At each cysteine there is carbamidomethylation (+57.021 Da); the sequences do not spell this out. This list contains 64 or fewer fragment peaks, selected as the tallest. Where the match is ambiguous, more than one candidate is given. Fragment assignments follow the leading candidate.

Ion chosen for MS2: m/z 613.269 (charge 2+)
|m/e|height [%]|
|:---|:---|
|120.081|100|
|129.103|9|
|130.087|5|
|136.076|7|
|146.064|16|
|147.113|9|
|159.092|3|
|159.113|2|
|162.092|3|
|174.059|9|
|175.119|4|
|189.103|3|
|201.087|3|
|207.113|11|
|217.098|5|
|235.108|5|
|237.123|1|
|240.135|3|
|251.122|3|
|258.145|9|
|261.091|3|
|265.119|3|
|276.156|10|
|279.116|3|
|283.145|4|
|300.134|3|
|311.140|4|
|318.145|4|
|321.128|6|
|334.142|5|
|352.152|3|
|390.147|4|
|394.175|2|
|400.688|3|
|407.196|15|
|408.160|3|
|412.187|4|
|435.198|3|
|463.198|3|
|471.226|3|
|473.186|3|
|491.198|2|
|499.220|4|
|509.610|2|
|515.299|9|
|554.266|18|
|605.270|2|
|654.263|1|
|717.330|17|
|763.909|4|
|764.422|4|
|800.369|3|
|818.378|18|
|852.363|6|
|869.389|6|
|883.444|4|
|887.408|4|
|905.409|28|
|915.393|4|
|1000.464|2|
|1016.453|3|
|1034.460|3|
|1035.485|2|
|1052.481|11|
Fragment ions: Imm-F 120.081 | y7 905.409 | y4 554.266 | y6 818.378 | y5 717.330 | a1 146.064 | y3 407.196 | y8 1052.481 | internal-FS-CO 207.113 | y2 276.156 | y1 147.113 | b1 174.059 | y1-H2O 129.103 | y2-H2O 258.145 | Imm-Y 136.076 | b2 321.128 | internal-FS 235.108 | internal-FS-H2O 217.098 | internal-STY-H2O 334.142 | y1-NH3 130.087 | internal-YF 311.140 | b3-H2O 390.147 | internal-TYF 412.187 | internal-FSTY 499.220 | y7-H2O 887.408 | internal-YF-CO 283.145 | y8-H2O 1034.460 | internal-TY 265.119 | b3 408.160 | internal-FM-CO 251.122 | internal-ME 261.091 | internal-FM 279.116 | y6-H2O 800.369 | y6-H2O²⁺ 400.688 | internal-STY 352.152 | b4-H2O 491.198 | internal-TYF-H2O 394.175 | internal-TY-CO 237.123 | b5-H2O 654.263
Possible peptides: {"[Acetyl]-MFSTYFMEK": "99%"}
Formula: C57H80N10O16S2 | Share of listed intensity explained: 81% | Protein: Uncharacterized protein KIAA0930 (KIAA0930, Q6ICG6) | Protein positions: 35-43 | Measured neutral mass: 1224.523 Da

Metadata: The analysed material came from Homo sapiens. Peptide fragmentation: HCD.